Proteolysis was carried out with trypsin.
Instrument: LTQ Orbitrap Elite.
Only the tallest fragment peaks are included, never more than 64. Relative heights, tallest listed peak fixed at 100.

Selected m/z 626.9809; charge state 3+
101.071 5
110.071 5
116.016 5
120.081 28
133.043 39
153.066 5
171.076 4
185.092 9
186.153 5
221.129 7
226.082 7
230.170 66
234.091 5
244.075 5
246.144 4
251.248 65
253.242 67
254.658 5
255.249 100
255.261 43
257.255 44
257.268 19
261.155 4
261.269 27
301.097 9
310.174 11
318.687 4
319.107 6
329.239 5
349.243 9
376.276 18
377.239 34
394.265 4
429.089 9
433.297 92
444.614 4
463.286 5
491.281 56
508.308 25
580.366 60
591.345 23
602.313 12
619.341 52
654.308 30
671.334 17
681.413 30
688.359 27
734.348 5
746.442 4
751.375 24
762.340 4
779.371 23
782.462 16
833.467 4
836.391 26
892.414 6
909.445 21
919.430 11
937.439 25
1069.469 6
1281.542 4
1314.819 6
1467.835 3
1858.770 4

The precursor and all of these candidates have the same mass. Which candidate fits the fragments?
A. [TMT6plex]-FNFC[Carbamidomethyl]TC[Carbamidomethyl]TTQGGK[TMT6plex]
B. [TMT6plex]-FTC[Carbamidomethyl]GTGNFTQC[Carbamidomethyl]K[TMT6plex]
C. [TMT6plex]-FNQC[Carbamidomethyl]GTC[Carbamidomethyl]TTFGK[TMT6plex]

Selected: C, [TMT6plex]-FNQC[Carbamidomethyl]GTC[Carbamidomethyl]TTFGK[TMT6plex].

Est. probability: 0.99
Peak labels:
376.276	y1
433.297	y2
580.366	y3
681.413	y4
782.462	y5
377.239	b1
491.281	b2
619.341	b3
779.371	b4
836.391	b5
937.439	b6
602.313	b3-NH3
762.340	b4-NH3
919.430	b6-H2O
349.243	a1
463.286	a2
591.345	a3
751.375	a4
909.445	a6
301.097	C[Carbamidomethyl]GT-H2O internal
319.107	C[Carbamidomethyl]GT internal
101.071	imm Q
120.081	imm F
133.043	imm C(cam)
230.170	cleaved tag